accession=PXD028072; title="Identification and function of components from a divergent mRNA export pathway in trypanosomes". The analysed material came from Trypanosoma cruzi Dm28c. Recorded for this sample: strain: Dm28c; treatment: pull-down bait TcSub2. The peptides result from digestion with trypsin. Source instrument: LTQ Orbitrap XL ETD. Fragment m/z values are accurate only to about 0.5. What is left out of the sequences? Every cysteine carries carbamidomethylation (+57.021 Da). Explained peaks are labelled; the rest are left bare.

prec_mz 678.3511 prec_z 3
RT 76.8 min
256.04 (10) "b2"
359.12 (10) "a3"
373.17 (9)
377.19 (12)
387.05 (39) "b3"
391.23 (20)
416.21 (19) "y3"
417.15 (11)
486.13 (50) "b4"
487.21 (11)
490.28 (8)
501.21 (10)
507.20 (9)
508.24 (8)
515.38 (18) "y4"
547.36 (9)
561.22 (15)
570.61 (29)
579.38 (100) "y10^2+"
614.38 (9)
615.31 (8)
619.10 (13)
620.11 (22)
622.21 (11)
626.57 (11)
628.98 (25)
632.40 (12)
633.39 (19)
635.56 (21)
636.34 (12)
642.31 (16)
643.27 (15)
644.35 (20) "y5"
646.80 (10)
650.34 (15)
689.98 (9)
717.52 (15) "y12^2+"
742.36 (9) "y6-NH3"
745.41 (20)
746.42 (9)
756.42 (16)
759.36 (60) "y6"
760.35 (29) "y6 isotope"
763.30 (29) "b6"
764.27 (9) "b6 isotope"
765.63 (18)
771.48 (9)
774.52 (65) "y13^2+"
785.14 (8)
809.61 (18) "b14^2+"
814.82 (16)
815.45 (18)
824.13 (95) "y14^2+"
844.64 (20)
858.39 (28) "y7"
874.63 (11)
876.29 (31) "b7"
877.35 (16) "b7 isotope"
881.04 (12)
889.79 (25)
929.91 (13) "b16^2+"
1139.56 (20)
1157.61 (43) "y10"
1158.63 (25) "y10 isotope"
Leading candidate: (fo)-NLMVNYIPTTVDEVQLR, 80%